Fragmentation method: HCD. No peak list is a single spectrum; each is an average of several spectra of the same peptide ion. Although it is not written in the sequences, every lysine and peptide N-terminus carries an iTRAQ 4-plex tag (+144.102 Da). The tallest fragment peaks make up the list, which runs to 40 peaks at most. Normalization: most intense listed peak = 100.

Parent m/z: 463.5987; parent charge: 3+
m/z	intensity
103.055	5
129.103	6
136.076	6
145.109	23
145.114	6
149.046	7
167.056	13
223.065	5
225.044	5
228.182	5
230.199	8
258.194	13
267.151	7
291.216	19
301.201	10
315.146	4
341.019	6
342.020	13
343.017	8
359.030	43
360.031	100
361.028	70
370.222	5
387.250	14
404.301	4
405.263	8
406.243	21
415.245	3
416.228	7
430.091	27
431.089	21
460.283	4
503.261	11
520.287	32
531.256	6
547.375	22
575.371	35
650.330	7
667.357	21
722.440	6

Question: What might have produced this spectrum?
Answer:
* IFGIFFNKD - 99%

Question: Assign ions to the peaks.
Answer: [(145.11, "intact tag"), (230.20, "a1"), (258.19, "b1"), (387.25, "b2-18"), (405.26, "b2"), (406.24, "y2"), (503.26, "y3-17"), (520.29, "y3"), (547.38, "a4"), (575.37, "b4"), (650.33, "y4-17"), (667.36, "y4"), (722.44, "b5")]

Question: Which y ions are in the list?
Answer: y2, y3 and y4.

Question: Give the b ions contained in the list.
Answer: b1, b2, b4 and b5.

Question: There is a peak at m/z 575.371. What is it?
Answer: m/z 575.371, ion b4, the first 4 residues (IFGI), charge 1+.